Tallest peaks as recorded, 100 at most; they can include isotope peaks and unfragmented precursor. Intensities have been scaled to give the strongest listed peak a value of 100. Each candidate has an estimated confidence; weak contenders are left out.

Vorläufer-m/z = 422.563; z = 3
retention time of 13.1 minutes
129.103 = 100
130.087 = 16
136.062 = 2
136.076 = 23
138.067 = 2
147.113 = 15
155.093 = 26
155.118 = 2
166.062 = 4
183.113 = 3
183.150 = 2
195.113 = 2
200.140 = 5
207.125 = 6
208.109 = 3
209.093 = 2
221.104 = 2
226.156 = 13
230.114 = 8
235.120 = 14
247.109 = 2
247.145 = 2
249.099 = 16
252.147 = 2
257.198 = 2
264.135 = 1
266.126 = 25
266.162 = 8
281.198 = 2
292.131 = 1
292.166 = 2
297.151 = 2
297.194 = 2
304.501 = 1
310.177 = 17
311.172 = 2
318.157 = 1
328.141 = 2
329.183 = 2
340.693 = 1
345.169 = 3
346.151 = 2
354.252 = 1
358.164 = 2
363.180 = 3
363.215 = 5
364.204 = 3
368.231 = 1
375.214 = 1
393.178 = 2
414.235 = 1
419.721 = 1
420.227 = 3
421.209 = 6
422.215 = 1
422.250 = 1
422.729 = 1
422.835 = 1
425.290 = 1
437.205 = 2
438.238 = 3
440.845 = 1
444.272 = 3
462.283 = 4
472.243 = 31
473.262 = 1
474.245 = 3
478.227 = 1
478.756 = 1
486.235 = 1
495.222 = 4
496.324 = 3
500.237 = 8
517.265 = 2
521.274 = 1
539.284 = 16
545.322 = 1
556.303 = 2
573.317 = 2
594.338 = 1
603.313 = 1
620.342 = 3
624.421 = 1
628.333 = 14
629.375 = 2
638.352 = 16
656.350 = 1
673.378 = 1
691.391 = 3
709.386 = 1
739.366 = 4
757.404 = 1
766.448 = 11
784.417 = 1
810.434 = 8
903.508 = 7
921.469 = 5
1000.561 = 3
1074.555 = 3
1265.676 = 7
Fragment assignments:
- y1, 147.113
- y2, 310.177
- y3, 438.238
- y4, 539.284
- y5, 638.352
- y6, 766.448
- y7, 903.508
- y8, 1000.561
- b2, 266.126
- b3, 363.180
- b4, 500.237
- b5, 628.333
- b6++, 364.204
- b8++, 478.756
- y1-H2O, 129.103
- y1-NH3, 130.087
- y2-H2O, 292.166
- y3-H2O, 420.227
- y4-H2O, 521.274
- y5-H2O, 620.342
- y6-NH3++, 375.214
- y9-NH3++, 556.303
- b2-NH3, 249.099
- b3-H2O, 345.169
- b3-NH3, 346.151
- b6-H2O, 709.386
- b7-H2O, 810.434
- a4, 472.243
- precursor, 1265.676
- int VTQ-H2O, 311.172
- int VTQ, 329.183
- int PHK, 363.215
- int TQY, 393.178
- int PHKV, 462.283
- int PHKVTQ, 691.391
- immonium Y, 136.076
Candidate: HQPHKVTQYK
Estimated confidence: 99%

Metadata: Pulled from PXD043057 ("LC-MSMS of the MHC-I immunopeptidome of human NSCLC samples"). Species sampled: Homo sapiens. Conditions of this sample: material: lung tumor tissue; clinical group: non-small cell lung carcinoma; extract: MHC class I immunoprecipitation (W6/32), eluted peptides. These peptides were analyzed without prior protease digestion. MS used: orbitrap.